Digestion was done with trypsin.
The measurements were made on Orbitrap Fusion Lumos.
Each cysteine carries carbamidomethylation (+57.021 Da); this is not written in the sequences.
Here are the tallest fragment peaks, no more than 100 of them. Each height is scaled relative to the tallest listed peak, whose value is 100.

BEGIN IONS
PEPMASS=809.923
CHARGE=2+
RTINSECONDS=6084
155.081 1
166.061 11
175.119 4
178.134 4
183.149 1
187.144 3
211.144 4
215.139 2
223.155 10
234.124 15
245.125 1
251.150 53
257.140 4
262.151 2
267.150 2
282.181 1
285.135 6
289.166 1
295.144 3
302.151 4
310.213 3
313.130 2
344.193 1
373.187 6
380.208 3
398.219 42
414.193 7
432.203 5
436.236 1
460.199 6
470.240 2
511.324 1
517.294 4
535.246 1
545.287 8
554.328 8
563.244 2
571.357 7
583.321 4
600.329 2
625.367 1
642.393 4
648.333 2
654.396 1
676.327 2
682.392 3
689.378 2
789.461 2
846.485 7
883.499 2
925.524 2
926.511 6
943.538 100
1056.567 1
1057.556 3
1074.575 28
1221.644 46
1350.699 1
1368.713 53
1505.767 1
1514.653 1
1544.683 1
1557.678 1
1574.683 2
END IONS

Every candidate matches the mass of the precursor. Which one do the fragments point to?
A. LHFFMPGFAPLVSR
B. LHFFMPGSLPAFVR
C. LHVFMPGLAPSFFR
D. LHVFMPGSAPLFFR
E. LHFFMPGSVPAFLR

It's A: LHFFMPGFAPLVSR. b and y ions matched in the spectrum: 15 for A, 12 for B, 4 for C, 4 for D and 12 for E.

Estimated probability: 0.90
Ions assigned:
155.08  internal PG
175.12  y_1
183.15  internal PL-CO
211.14  internal PL
223.16  a_2
245.13  y_2-NH3
251.15  b_2
257.14  internal HF-CO
262.15  y_2
267.15  internal FF-CO
282.18  internal APL
285.14  internal HF
295.14  internal FF
302.15  internal PGF
310.21  internal PLV
344.19  y_3-NH3
373.19  internal PGFA
380.21  b_3-H2O
398.22  b_3
432.20  internal HFF
470.24  internal PGFAP
517.29  a_4
545.29  b_4
554.33  y_5-NH3
563.24  internal HFFM
571.36  y_5
583.32  internal PGFAPL
625.37  y_6-NH3
642.39  y_6
648.33  a_5
676.33  b_5
789.46  y_7
846.49  y_8
925.52  y_9-H2O
926.51  y_9-NH3
943.54  y_9
1056.57  y_10-H2O
1057.56  y_10-NH3
1074.58  y_10
1221.64  y_11
1350.70  y_12-H2O
1368.71  y_12
1505.77  y_13